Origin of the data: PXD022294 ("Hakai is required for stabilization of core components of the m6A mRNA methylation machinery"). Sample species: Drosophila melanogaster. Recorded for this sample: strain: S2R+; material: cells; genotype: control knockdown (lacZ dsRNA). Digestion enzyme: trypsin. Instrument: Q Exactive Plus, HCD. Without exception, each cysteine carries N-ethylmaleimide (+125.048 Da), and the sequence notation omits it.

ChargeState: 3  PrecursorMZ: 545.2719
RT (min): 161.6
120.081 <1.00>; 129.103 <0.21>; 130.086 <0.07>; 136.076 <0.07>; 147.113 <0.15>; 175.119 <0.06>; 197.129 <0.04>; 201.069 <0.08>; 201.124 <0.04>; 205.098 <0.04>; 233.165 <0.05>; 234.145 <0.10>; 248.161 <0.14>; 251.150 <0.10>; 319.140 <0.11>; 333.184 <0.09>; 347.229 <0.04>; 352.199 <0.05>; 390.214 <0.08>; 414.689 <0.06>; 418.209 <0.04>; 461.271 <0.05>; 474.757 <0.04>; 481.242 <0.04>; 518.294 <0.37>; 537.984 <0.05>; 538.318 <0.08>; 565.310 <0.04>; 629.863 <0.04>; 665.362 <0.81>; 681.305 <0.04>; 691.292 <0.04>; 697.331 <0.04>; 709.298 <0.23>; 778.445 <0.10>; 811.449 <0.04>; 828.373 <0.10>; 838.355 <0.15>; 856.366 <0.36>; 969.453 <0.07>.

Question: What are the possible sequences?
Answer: LHTECFIFGNVTK
Assignment confidence: high, 99%
Not ruled out: none

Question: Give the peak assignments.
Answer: imm. F = 120.081 | y1-H2O+ = 129.103 | y1-NH3+ = 130.086 | y1+ = 147.113 | internal VT = 201.124 | internal FG = 205.098 | y2+ = 248.161 | b2+ = 251.150 | internal FGN = 319.140 | y6++ = 333.184 | y3+ = 347.229 | b3+ = 352.199 | internal FGNV = 418.209 | y4+ = 461.271 | b4+ = 481.242 | y5+ = 518.294 | y6+ = 665.362 | a5+ = 681.305 | b5-H2O+ = 691.292 | b5+ = 709.298 | y7+ = 778.445 | a6+ = 828.373 | b6-H2O+ = 838.355 | b6+ = 856.366 | b7+ = 969.453

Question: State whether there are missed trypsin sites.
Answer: Missed sites: 0.

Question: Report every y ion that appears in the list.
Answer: y1, y2, y3, y4, y5, y6 and y7.